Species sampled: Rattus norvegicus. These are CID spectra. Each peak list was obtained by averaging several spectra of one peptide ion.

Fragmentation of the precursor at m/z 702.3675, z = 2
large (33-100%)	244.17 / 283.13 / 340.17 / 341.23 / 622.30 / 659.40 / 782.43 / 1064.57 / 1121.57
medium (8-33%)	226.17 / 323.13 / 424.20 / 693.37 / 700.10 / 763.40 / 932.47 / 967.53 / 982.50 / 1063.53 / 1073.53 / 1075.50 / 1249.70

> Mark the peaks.
244.17 [y2 +PK], 341.23 [y3 +P], 782.43 [y8], 967.53 [y10 +GQ], 1064.57 [y11 +P], 1121.57 [y12 +G], 1249.70 [y13 +Q], 283.13 [b3 +GPQ], 340.17 [b4 +G], 622.30 [b7 +PGQ], 1063.53 [b12], 323.13 [b4-NH3], 693.37 [precursor-H2O^2]

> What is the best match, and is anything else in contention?
1. GPQGPGQPSGSLPPK (99%)

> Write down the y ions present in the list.
y2, y3, y8, y10, y11, y12 and y13.

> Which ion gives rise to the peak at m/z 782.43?
The m/z 782.43 peak is y8, meaning the last 8 residues (PSGSLPPK), charge 1+.

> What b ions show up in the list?
b3, b4, b7 and b12.